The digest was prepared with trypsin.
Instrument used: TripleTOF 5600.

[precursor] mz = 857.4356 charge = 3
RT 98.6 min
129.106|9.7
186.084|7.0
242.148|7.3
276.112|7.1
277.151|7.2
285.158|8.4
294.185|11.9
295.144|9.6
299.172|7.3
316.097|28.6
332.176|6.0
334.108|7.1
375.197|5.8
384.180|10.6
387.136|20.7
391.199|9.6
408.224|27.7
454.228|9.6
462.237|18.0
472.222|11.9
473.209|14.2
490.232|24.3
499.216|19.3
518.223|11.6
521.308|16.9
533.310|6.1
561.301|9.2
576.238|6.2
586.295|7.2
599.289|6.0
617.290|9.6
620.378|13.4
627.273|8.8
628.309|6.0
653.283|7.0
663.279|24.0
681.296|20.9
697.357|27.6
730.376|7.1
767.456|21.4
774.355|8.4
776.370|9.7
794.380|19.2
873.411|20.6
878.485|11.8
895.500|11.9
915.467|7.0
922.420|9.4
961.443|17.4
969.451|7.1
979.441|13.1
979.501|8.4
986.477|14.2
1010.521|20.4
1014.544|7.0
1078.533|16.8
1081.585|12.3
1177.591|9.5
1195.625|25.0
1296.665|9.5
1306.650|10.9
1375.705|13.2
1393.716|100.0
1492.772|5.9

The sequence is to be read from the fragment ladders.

Charge 3+ and m/z 857.4356 put the neutral mass of the precursor at 2569.285 Da.

y series | from C-terminus | start H2O + H+ (19.018):
y2 294.185: +275.167 = a mass that would fit F + K
y3 408.224: +114.039 = N
y4 521.308: +113.084 = L/I
y5 620.378: +99.070 = V
y6 767.456: +147.078 = F
y7 895.500: +128.044 = Q
y8 1010.521: +115.021 = D
y(n) 1296.665: +286.144 = an unread stretch
y(n) 1393.716: +97.051 = P
y(n) 1492.772: +99.056 = V
The whole peptide (MH+) lies 1077.52 above the last y ion, matching an unread stretch

b series | from N-terminus | start H+ (1.007):
b(n) 334.108: +333.101 = a mass that would fit M(+15.99) + W
b(n) 518.223: +184.115 = a mass that would fit A + L/I
b(n) 681.296: +163.073 = Y
b(n) 794.380: +113.084 = L/I
b(n) 922.420: +128.040 = Q
b(n) 979.441: +57.021 = G
b(n) 1177.591: +198.150 = perhaps V + V
b(n) 1375.705: +198.114 = a mass that would fit P + T

The complement of y 1492.772 lies 99.09 from b 979.441: V
The complement of y 1296.665 lies 101.07 from b 1375.705: T
The complement of y 1010.521 lies 185.07 from b 1375.705: a mass that would fit A + N, or G + Q

These singly charged ions give only part of the sequence: <gap 333.101><gap 184.115>YLQGVVPT<gap 185.07>DQFVLN<gap 275.167>. I and L are not distinguished.

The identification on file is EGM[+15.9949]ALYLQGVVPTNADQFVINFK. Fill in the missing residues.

EGM[+15.9949] weighs 333.099, for the gap of 333.101.
AL weighs 184.121, for the gap of 184.115.
NA weighs 185.080, for the gap of 185.07.
FK weighs 275.163, for the gap of 275.167.
Peptide mass: 2569.289 Da (calculated).

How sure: very high
Explained peaks: 294.185 = y(2) +FK, 408.224 = y(3) +N, 521.308 = y(4) +I, 620.378 = y(5) +V, 767.456 = y(6) +F, 895.500 = y(7) +Q, 1010.521 = y(8) +D, 1081.585 = y(9) +A, 1195.625 = y(10) +N, 1296.665 = y(11) +T, 1393.716 = y(12) +P, 697.357 = y(12)(2+), 1492.772 = y(13) +V, 334.108 = b(3) +EGM[+15.9949], 518.223 = b(5) +AL, 681.296 = b(6) +Y, 794.380 = b(7) +L, 922.420 = b(8) +Q, 979.441 = b(9) +G, 1078.533 = b(10) +V, 1177.591 = b(11) +V, 1375.705 = b(13) +PT, 277.151 = y(2)-NH3, 391.199 = y(3)-NH3, 878.485 = y(7)-NH3, 316.097 = b(3)-H2O, 387.136 = b(4)-H2O, 454.228 = b(5)-CH4SO, 663.279 = b(6)-H2O, 730.376 = b(7)-CH4SO, 776.370 = b(7)-H2O, 961.443 = b(9)-H2O, 490.232 = a(5), 242.148 = LQ internal, 285.158 = QGV internal, 299.172 = LQG internal, 462.237 = YLQG internal, 499.216 = PTNAD internal, 627.273 = PTNADQ internal